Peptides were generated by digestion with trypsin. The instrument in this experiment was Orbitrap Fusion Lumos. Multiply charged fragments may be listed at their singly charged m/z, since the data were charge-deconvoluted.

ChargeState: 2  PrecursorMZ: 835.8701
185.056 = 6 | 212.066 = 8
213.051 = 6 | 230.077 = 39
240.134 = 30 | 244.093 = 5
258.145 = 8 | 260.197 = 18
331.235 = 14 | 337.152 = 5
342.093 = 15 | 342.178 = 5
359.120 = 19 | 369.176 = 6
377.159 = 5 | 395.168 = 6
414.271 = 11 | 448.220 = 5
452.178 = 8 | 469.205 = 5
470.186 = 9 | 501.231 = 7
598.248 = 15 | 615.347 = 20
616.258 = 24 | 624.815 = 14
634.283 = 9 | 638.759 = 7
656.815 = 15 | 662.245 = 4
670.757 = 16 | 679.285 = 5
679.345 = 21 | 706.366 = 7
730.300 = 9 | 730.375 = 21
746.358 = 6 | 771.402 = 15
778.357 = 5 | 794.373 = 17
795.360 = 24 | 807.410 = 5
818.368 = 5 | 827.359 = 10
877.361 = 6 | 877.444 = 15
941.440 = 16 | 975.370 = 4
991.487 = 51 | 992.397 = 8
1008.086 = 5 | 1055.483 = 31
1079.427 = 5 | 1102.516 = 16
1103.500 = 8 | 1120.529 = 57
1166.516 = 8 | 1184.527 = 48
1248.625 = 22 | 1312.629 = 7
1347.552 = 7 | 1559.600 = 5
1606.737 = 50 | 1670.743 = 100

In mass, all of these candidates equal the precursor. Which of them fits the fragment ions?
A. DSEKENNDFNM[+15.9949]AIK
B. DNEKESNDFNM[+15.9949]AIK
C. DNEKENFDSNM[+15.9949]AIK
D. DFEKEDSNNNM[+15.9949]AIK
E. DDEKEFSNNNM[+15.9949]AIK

DNEKENFDSNM[+15.9949]AIK, listed as C.

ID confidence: 99%
Fragment annotation:
1670.74: p
1120.53: y10-CH4SO
991.49: y9-CH4SO
1184.53: y10
230.08: b2
1055.48: y9
240.13: internal EK-H2O
616.26: b5
1248.63: y11-CH4SO
679.35: y6
730.38: y7-CH4SO
615.35: y6-CH4SO
359.12: b3
260.20: y2
794.37: y7
670.76: b11++
941.44: y8
656.82: y11++
598.25: b5-H2O
342.09: b3-NH3
877.44: y8-CH4SO
624.82: y11-CH4SO++
331.24: y3
414.27: y4-CH4SO
827.36: p-NH3++
470.19: b4-NH3
730.30: b6
258.15: internal EK
992.40: b8
212.07: b2-H2O
1166.52: y10-H2O
501.23: internal NEKE
1312.63: y11
1347.55: b12-CH4SO
746.36: y13-CH4SO++
877.36: b7
213.05: b2-NH3
778.36: y13++
244.09: internal NE
469.21: b4-H2O
1079.43: b9
662.25: b11-NH3++
975.37: b8-NH3